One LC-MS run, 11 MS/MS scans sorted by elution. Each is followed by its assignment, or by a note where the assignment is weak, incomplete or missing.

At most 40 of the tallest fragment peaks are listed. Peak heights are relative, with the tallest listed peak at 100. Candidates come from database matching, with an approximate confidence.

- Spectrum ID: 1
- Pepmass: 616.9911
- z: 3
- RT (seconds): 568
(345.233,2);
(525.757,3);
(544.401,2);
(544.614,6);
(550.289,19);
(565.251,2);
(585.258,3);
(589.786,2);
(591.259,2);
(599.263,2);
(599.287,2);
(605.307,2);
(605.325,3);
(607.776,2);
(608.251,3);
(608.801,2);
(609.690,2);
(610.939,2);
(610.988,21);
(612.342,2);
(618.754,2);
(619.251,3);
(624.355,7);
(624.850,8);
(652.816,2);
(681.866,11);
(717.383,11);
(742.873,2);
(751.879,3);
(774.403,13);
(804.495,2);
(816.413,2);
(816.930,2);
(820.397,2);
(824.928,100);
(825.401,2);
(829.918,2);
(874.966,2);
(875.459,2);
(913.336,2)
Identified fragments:
y11++	624.355
y12++ +D	681.866
y13++ +A	717.383
y14++ +N	774.403
y15++ +T	824.928
y15+++	550.289
y15-NH3++	816.413
b6-NH3+	585.258
p-H2O+++	610.988
Best candidate: TVTNADGRTETTKEVVK
ID confidence: fairly high, 90%

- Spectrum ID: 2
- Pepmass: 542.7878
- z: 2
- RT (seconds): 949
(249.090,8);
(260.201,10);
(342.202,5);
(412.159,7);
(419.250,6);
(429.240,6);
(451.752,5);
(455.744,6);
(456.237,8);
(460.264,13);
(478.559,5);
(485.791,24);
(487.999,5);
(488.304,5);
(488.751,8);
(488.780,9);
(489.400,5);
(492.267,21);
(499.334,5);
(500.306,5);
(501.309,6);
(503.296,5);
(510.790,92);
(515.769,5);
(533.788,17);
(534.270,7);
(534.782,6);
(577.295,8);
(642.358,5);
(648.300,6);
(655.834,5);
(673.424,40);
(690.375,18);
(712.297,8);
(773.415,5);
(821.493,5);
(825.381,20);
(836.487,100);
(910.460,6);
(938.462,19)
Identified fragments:
y2+ +IK	260.201
y4+ +DL	488.304
y6+ +GK	673.424
y7+ +Y	836.487
y8++ +M(ox)	492.267
b2+ +TM(ox)	249.090
b3+ +Y	412.159
b6+ +GKD	712.297
b7+ +L	825.381
b8+ +I	938.462
y8-CH4SO++	460.264
b6-CH4SO+	648.300
p-CH4SO++	510.790
p-H2O++	533.788
p-NH3++	534.270
int(DLI)	342.202
Best candidate: TM(ox)YGKDLIK
ID confidence: high, 99%

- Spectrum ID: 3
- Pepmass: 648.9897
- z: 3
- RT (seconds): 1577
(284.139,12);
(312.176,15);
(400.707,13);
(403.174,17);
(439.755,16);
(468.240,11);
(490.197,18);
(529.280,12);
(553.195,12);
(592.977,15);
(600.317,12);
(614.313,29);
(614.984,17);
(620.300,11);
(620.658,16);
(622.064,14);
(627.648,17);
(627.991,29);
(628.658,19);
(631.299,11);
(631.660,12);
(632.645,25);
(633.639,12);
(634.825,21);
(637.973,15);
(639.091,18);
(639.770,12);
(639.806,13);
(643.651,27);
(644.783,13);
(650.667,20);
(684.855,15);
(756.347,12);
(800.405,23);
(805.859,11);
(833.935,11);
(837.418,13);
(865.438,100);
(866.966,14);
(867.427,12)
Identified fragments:
y2+ +HR	312.176
y6+	800.405
y6++	400.707
y9++ +GSL	529.280
y16++	865.438
Best candidate: SQGGSSLRDGSLELM(ox)VHR
ID confidence: low, 60%
Other candidates: another sequence or form (low, 40%)

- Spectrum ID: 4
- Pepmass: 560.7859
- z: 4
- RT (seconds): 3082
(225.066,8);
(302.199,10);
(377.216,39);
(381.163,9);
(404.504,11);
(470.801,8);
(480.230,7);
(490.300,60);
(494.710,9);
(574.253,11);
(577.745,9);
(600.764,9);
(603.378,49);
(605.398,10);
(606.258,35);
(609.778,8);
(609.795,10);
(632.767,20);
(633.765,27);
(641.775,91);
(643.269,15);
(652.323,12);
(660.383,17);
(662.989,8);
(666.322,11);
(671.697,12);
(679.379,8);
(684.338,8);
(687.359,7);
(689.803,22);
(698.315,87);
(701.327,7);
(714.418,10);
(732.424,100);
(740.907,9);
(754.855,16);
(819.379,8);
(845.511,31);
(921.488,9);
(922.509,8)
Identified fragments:
y3+ +TTR	377.216
y4+ +L	490.300
y5+ +I	603.378
y5++	302.199
y6+ +E	732.424
y7+ +I	845.511
b11++	606.258
b11+++	404.504
b12++ +A	641.775
b13++ +L	698.315
b14++ +I	754.855
b15++ +E	819.379
y6-H2O+	714.418
y8-H2O++	470.801
b12-H2O++	632.767
b13-NH3++	689.803
Best candidate: KSM(ox)KGM(ox)GTNEDALIEILTTR
ID confidence: fairly high, 90%

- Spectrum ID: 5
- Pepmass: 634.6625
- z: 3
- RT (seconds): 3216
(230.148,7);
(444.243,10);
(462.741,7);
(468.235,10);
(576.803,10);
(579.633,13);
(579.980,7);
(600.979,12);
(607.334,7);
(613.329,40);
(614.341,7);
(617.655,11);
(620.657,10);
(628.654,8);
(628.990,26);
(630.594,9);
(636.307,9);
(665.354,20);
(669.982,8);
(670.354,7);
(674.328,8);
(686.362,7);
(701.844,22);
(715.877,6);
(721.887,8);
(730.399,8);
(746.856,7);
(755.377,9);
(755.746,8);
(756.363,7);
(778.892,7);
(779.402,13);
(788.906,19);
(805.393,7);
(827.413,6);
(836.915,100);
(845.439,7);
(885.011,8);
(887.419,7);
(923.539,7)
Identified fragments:
y10++	665.354
y11++ +I	721.887
y12++ +D	779.402
y13++ +D	836.915
y14+++ +K	600.979
b2+ +TK	230.148
b6+	686.362
b12++	755.377
b12-NH3++	746.856
p-CH4SO+++	613.329
p-H2O+++	628.654
p-NH3+++	628.990
Best candidate: TKDDIIM(ox)YEIRDVFK
ID confidence: fairly high, 90%

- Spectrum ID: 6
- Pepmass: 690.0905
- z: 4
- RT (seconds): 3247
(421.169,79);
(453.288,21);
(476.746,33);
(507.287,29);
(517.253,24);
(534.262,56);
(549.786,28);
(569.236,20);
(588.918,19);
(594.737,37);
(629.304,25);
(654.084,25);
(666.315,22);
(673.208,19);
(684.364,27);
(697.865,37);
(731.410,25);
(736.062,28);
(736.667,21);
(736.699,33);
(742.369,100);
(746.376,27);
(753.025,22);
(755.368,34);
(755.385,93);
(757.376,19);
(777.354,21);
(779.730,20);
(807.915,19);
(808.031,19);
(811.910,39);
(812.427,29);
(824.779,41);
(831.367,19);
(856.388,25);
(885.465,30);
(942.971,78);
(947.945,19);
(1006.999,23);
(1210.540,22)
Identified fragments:
y11++	697.865
y12++ +D	755.385
y13++ +L	811.910
y14++ +F	885.465
y15++ +D	942.971
y16++ +Q	1006.999
y19+++ +IPN	779.730
b3+ +EQY	421.169
b4+ +I	534.262
y12-H2O++	746.376
b7-NH3+	856.388
Best candidate: EQYIPNQDFLDSDLLEKNEYRK
ID confidence: fairly high, 90%

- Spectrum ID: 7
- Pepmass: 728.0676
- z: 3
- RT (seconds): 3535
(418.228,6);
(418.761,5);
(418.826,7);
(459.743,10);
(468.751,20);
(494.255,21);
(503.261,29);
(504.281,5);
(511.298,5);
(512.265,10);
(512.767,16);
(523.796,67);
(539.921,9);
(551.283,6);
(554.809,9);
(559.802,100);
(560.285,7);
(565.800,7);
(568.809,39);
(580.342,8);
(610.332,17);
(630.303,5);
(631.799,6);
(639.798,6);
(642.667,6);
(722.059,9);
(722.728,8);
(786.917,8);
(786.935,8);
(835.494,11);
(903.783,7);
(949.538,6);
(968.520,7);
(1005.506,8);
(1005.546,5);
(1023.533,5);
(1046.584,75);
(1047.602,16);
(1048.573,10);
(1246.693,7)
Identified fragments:
y7+	835.494
y8+ +N	949.538
y9+ +P	1046.584
y9++	523.796
y10++ +L	580.342
y11+ +S	1246.693
y14++ +PQT	786.935
b6+	610.332
b8++ +PQ	418.228
b9++ +T	468.751
b10+ +S	1023.533
b10++	512.265
b11++ +L	568.809
b9-H2O++	459.743
b10-H2O+	1005.506
b10-H2O++	503.261
b11-H2O++	559.802
b11-NH3++	560.285
p-H2O+++	722.059
Best candidate: RTPAPSPQTSLPNPITYLTK
ID confidence: fairly high, 90%

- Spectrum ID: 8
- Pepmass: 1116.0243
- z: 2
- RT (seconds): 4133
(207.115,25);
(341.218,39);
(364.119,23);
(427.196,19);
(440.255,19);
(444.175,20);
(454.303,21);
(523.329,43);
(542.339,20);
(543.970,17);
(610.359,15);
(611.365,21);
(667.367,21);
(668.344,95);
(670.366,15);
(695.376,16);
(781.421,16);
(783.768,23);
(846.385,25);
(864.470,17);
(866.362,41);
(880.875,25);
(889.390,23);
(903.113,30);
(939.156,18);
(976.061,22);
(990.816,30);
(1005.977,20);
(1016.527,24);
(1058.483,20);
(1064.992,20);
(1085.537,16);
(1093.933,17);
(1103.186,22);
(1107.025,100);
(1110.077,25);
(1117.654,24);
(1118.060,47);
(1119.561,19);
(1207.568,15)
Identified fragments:
y5+	668.344
y6+ +I	781.421
y16++	889.390
b3+ +INL	341.218
b4+ +L	454.303
y16-NH3++	880.875
b5-H2O+	523.329
b6-H2O+	610.359
p-H2O++	1107.025
Best candidate: INLLSSGDGGYEEDINFLM(ox)K
ID confidence: low, 60%
Other candidates: another sequence or form (low, 40%)

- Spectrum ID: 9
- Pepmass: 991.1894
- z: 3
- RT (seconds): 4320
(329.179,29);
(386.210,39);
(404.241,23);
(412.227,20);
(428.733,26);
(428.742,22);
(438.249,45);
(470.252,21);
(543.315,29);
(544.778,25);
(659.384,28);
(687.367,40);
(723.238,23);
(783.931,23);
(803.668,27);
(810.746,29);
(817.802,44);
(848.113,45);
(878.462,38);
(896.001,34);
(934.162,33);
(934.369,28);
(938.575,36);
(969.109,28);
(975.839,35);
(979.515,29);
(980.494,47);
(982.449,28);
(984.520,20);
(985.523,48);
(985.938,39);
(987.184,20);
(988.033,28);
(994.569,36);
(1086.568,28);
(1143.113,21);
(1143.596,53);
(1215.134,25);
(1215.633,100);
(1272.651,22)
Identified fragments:
y7++	428.733
y8+ +E	985.523
y9+ +T	1086.568
y21++	1143.113
y23++ +GS	1215.134
b6+	543.315
b8+ +GS	687.367
b5-H2O+	412.227
Best candidate: ATSGLLGSHASAITAYALSLTEAPEDLRR
ID confidence: low, 60%
Other candidates: another sequence or form (low, 40%)

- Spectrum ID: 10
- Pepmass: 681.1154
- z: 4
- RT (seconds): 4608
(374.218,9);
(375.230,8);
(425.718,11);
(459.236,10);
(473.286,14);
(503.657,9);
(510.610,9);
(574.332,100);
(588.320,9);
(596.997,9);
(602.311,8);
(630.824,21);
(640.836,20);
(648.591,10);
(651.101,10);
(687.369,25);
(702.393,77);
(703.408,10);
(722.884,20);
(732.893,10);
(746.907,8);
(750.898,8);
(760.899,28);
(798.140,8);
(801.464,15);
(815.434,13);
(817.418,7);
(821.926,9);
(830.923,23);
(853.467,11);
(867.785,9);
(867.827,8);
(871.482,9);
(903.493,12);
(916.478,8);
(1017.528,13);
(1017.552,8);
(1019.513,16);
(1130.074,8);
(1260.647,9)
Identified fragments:
y3+ +AQR	374.218
y4+ +V	473.286
y5+ +T	574.332
y6+ +Q	702.393
y7+ +V	801.464
y8+ +D	916.478
y9+ +T	1017.528
b14++	760.899
b17++ +LAT	903.493
Best candidate: IFPM(ox)GDRLYIGLAGLATDVQTVAQR
ID confidence: fairly high, 90%

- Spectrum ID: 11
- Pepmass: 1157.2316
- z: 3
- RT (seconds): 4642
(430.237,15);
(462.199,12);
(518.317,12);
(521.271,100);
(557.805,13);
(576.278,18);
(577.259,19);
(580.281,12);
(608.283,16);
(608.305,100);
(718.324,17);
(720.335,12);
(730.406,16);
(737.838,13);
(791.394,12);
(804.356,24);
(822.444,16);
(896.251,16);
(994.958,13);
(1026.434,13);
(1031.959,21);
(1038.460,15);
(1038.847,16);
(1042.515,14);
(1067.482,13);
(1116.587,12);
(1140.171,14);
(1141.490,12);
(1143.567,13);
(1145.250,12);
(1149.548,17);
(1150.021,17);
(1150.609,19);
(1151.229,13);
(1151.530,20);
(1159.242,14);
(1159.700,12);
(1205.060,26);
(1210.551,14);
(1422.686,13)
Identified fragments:
y4+	521.271
y5+ +S	608.305
y7+ +TL	822.444
y10+ +SLQ	1150.609
b8+	804.356
p-H2O+++	1151.229
int(SPYN)	462.199
Best candidate: NIEAFGGDPDNITLFGESAGGASVSLQTLSPYNK
ID confidence: low, 60%
Other candidates: another sequence or form (low, 40%)

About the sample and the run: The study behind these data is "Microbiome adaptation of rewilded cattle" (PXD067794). Species sampled: Bos taurus. The study examines the gut microbiome of a herd of rewilded cattle foraging on forest plants, grasses and seaweeds, using metagenomics, metaproteomics and plant DNA sequencing. Faecal samples from one collection period were analysed by metaproteomics to see which forages are digested and how microbial functions look. Microbial cells washed off faeces with tert-butanol/Tween buffer, bead-beaten in SDS lysis buffer, cleaned by SDS-PAGE, in-gel trypsin digestion; nano-LC-MS/MS on a timsTOF Pro. Recorded for this sample: material: feces; setting: rewilded free-ranging herd, forest and coastal foraging; extract: microbial cell protein, in-gel tryptic digest. The protein sample was treated with trypsin for digestion. Acquisition instrument: timsTOF Pro.